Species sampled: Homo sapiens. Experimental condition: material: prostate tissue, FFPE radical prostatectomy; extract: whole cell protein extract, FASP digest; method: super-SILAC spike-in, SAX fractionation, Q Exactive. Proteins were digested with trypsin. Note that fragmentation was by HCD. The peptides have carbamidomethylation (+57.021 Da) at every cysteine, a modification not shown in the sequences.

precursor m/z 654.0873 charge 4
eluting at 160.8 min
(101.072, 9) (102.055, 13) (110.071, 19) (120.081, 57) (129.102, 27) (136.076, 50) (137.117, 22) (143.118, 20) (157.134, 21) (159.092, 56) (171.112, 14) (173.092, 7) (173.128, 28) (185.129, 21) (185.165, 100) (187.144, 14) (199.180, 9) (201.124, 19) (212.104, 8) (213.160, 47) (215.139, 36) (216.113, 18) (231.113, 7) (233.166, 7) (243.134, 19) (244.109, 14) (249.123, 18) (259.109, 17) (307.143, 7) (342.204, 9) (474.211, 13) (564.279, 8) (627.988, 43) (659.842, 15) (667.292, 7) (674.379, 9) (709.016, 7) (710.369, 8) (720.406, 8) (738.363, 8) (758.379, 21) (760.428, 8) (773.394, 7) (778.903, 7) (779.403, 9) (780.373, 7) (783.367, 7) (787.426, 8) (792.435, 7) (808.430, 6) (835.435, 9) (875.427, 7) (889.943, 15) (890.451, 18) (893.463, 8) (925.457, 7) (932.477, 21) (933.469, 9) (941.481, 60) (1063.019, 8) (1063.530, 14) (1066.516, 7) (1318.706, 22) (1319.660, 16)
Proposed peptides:
1) VLEFGWPDLHTPALEKICSICK - 99%
Theoretical neutral mass: 2612.3131 Da
Mass error: +2.7 ppm
Explained intensity: 67%
Protein match: Tensin-1 (TNS1, Q9HBL0)
Protein positions: 199-220
Taxon: Homo sapiens
Measured neutral mass: 2612.320 Da
Ion assignments: 307.14 -> y2 | 667.29 -> y5 | 780.37 -> y6 | 1318.71 -> y11 | 659.84 -> y11^2 | 710.37 -> y12^2 | 778.90 -> y13^2 | 835.44 -> y14^2 | 941.48 -> y16^2 | 627.99 -> y16^3 | 1063.02 -> y18^2 | 709.02 -> y18^3 | 213.16 -> b2 | 342.20 -> b3 | 129.10 -> y1-H2O | 890.45 -> y7-H2O | 932.48 -> y16-H2O^2 | 185.17 -> a2 | 157.13 -> internal AL-CO | 173.13 -> internal SI-CO | 185.13 -> internal AL | 201.12 -> internal SI | 215.14 -> internal LE-CO | 216.11 -> internal GW-CO | 243.13 -> internal LE | 244.11 -> internal GW | 564.28 -> internal PDLHT | 102.06 -> imm(E) | 110.07 -> imm(H) | 120.08 -> imm(F) | 159.09 -> imm(W) | 779.40 -> y13^2+i | 1063.53 -> y18^2+i